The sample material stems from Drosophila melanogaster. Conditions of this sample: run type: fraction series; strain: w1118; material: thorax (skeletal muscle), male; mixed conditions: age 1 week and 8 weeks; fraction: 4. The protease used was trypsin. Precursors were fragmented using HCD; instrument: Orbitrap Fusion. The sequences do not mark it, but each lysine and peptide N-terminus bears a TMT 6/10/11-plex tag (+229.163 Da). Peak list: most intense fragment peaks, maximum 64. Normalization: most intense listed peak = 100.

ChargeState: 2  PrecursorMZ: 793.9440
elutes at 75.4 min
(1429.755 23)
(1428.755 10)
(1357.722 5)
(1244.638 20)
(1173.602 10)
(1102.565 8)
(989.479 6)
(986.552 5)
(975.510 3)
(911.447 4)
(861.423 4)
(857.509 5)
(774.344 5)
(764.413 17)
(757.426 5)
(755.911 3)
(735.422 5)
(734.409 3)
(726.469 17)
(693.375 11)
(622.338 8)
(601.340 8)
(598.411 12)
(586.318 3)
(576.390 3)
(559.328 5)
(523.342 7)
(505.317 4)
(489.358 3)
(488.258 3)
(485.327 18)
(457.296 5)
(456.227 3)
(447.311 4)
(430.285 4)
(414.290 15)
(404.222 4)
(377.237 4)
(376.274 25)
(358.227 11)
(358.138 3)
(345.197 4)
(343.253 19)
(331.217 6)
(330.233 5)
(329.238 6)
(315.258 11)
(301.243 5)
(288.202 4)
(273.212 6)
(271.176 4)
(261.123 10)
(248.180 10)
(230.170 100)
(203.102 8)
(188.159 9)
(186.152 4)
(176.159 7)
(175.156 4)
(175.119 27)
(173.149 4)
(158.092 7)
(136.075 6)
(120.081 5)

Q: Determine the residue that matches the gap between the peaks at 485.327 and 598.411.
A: Gap of 113.084 observed, consistent with residue mass 113.084 for leucine or isoleucine (L/I).

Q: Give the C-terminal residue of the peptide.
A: Arginine, written R.

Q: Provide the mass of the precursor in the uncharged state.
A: 1585.873 Da, calculated as (m/z − 1.00728) × 2.

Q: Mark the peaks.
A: 230.170 = tag ion, 175.119 = y1, 1244.638 = y11, 343.253 = b1, 485.327 = b3, 726.469 = b5, 414.290 = b2, 598.411 = b4, 315.258 = a1, 1173.602 = y10, 601.340 = y5, 1102.565 = y9, 158.092 = y1-NH3, 989.479 = y8, 986.552 = b7, 857.509 = b6, 288.202 = y2, 861.423 = y7, 271.176 = y2-NH3

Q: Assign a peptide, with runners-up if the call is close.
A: LAALQMENAQLR, near certain, 99%